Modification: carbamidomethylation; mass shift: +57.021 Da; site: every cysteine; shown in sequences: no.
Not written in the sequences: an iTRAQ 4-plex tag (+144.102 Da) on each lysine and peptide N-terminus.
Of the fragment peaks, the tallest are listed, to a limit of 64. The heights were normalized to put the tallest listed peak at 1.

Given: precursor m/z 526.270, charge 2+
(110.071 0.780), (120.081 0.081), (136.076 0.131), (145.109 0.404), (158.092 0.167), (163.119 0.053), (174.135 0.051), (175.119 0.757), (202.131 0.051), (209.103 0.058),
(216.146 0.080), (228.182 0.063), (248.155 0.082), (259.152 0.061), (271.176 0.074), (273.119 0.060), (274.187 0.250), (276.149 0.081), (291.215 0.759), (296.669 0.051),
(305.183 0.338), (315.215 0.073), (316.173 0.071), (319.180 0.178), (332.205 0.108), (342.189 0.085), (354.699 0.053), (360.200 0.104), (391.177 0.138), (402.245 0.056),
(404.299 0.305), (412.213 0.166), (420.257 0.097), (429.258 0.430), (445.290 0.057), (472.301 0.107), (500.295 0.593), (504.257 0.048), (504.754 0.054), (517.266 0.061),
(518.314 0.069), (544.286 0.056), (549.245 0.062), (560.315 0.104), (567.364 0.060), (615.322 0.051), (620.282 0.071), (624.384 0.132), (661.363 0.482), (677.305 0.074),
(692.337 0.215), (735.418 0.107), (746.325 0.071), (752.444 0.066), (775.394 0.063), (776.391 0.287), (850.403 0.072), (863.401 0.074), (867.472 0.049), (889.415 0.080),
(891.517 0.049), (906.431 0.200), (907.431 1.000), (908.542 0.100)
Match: MDTGAGSIR, almost certain, 99%
Molecular formula: C39[13C]3H74N13[15N]O15S
Calculated monoisotopic mass: 1050.5250 Da
Matched intensity: 28%
Cleavages seen: 7 of 8
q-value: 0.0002
Protein's organism: Mus musculus
Precursor neutral mass: 1050.525 Da
Identified fragments:
* 145.109 = whole tag
* 158.092 = y1-NH3
* 175.119 = y1
* 248.155 = a1
* 271.176 = y2-NH3
* 273.119 = internal-GAGS
* 276.149 = b1
* 391.177 = b2
* 517.266 = precursor-H2O++
* 549.245 = b4
* 560.315 = y6
* 620.282 = b5
* 661.363 = y7
* 677.305 = b6
* 746.325 = b7-H2O
* 776.391 = y8

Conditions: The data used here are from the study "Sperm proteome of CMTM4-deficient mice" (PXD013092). The specimen is from Mus musculus. Conditions of this sample: material: sperm; itraq mix: Cmtm4 knockout and wild type. The proteins were cleaved with trypsin. MS/MS acquired on Q Exactive.